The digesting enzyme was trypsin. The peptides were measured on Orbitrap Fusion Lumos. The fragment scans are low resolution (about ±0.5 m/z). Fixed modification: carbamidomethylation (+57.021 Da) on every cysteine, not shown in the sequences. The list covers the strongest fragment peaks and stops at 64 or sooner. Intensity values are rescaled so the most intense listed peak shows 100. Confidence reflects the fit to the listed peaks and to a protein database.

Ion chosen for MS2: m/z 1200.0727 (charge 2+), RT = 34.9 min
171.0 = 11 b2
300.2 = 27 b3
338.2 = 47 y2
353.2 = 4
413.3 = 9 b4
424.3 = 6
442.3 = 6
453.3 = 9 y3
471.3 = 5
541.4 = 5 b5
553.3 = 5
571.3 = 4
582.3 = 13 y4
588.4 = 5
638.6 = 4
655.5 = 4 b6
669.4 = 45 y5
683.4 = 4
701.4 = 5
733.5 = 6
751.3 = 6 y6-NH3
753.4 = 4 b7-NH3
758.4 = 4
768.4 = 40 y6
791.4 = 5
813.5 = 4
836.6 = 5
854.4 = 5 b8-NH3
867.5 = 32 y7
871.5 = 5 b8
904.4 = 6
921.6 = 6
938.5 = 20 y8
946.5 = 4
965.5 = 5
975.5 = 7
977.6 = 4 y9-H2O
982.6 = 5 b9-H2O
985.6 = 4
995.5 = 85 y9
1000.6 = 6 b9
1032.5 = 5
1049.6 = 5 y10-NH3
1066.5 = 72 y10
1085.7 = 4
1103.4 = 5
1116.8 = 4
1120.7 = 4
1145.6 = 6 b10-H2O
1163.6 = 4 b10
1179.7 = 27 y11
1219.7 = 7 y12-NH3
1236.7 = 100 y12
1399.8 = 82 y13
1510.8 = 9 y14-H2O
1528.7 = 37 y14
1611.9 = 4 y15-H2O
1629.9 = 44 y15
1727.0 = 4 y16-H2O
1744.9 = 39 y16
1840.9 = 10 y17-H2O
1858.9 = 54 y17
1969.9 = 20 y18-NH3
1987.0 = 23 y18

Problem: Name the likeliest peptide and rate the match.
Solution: AVEIQNDTEYGLAGAVVSEDYR [secure, 99%]